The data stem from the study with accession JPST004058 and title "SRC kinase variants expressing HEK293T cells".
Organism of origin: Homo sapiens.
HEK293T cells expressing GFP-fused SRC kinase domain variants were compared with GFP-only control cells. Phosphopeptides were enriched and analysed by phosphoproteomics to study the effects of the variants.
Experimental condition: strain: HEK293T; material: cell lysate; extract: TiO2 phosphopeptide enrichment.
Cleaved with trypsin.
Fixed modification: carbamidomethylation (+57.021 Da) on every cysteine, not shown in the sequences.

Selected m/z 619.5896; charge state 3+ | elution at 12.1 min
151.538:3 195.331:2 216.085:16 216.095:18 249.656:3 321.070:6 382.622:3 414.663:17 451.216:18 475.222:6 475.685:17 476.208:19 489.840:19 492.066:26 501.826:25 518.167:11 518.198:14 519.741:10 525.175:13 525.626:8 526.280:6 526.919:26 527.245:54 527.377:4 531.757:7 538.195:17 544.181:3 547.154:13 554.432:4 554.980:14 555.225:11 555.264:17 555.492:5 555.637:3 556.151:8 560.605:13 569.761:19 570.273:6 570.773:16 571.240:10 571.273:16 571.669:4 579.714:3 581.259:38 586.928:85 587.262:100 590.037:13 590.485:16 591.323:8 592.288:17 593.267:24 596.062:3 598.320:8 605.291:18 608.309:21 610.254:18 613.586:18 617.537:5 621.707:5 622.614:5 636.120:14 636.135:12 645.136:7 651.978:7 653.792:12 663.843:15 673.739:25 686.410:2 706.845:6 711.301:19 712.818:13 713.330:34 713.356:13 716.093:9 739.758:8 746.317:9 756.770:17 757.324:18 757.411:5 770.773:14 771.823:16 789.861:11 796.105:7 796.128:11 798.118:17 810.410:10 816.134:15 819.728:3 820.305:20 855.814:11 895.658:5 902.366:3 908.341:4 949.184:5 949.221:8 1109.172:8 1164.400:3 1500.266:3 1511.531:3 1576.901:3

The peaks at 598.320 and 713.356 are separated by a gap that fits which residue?
It works out to 115.036, which fits aspartate (D) (residue mass 115.027).

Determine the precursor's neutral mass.
First m/z − 1.00728, then × 3: 1855.747 Da.

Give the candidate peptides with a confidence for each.
[Gln->pyro-Glu]-QS[Phospho]PGPGHRS[Phospho]PDSGHVAK, 99%

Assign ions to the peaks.
586.93  precursor-H3PO4^3+
587.26  precursor-H3PO4^3+ iso1
598.32  y(6)
613.59  precursor-H2O^3+
621.71  b(11)-NH3^2+
663.84  y(13)-H3PO4^2+
673.74  b(12)^2+
712.82  y(13)^2+
713.36  y(7)
770.77  b(14)^2+
789.86  y(15)^2+
810.41  y(8)
820.31  b(15)^2+
855.81  b(16)^2+